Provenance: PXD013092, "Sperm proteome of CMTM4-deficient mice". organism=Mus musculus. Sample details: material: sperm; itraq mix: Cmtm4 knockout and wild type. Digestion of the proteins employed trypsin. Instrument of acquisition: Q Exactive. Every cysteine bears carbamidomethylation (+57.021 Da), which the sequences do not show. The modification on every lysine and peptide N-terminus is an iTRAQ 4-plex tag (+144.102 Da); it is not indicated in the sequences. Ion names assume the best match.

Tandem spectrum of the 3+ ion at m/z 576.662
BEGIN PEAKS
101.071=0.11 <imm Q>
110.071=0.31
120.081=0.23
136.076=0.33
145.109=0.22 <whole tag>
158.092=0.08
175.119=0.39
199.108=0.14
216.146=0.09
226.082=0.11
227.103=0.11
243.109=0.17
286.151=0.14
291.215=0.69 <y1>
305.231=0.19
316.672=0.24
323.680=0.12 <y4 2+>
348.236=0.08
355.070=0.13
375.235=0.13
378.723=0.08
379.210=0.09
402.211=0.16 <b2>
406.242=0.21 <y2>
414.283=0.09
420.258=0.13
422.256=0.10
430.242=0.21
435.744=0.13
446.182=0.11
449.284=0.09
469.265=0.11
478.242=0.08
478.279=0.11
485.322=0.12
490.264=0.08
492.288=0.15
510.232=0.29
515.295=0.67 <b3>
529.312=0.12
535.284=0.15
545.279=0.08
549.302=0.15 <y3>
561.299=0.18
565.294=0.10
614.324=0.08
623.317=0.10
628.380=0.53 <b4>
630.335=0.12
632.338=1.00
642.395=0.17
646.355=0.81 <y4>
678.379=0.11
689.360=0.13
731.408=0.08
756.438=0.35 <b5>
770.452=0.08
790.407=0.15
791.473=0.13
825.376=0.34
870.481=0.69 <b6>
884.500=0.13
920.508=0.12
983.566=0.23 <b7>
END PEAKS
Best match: EQLIQNLVPE(+14.02)DK (confidence 45%) / EQLIQNLVPED(+14.02)K (confidence 35%)
Positional isomers that this scan does not fully resolve.